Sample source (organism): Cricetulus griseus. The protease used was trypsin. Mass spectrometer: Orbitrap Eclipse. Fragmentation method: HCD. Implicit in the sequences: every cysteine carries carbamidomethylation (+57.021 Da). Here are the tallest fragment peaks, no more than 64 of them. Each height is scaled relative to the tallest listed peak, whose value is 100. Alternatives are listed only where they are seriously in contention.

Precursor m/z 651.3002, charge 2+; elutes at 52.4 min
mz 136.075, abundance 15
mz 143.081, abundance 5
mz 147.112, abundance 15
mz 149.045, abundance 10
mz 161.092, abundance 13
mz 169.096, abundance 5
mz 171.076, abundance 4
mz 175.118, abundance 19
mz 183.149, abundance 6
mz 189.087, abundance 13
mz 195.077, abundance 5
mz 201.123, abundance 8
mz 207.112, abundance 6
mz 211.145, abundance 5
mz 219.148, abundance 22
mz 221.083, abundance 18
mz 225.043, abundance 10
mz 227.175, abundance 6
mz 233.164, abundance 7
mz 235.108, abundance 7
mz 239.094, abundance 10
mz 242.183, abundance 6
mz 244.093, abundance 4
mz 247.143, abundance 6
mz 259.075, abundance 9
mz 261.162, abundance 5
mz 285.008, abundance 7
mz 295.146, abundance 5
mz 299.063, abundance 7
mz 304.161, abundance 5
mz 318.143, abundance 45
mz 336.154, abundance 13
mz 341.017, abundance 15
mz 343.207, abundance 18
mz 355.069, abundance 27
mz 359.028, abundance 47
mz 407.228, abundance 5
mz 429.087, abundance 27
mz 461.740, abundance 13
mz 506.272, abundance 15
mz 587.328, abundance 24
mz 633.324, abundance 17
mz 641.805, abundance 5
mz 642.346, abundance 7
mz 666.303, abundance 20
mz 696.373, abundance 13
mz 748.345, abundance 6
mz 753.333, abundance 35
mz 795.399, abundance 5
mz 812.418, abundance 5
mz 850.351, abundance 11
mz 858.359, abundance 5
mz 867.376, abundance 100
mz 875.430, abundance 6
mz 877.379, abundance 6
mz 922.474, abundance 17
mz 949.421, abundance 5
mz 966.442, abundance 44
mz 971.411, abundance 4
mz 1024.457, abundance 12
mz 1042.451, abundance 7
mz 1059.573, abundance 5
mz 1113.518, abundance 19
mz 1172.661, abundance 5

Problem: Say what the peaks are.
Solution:
y1	175.118
y3	343.207
y4	506.272
y5	666.303
y6	753.333
y7	867.376
y8	966.442
y9	1113.518
b2	189.087
b3	336.154
y7-NH3	850.351
y8-NH3	949.421
b2-H2O	171.076
b3-H2O	318.143
a2	161.092
PA internal	169.096
SF-CO internal	207.112
FV-CO internal	219.148
SF internal	235.108
FV internal	247.143
immonium Y	136.075

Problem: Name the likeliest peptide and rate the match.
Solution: {"TSFVNSCYPAR": 0.99}

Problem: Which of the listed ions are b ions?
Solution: b2 and b3.